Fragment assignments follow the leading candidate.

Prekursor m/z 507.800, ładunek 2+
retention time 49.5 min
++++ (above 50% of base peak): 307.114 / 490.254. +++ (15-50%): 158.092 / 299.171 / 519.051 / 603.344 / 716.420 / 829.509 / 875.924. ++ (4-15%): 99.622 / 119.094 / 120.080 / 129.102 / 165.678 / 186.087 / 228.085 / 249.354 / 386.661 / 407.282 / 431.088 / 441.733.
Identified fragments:
603.34,y5
716.42,y6
829.51,y7
186.09,b2
299.17,b3
158.09,a2
Candidate sequences: {"NALLDLSLR": 0.90}
PTMs: none; Formula: C44H79N13O14; Matched intensity: 27%; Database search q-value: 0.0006

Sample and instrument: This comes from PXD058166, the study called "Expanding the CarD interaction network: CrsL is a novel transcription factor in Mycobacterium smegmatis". The specimen is from Mycolicibacterium smegmatis. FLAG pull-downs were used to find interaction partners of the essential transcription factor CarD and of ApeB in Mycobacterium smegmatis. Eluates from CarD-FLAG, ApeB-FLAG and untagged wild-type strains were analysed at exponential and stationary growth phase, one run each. Sample details: material: cells; genotype: wild type (untagged); time: stationary phase (24 h); medium: Middlebrook 7H9 with 0.2% glycerol and 0.05% Tween 80; extract: anti-FLAG immunoprecipitation eluate. Digestion enzyme: trypsin. Tandem mass spectra were obtained on Orbitrap Fusion Lumos by means of HCD fragmentation.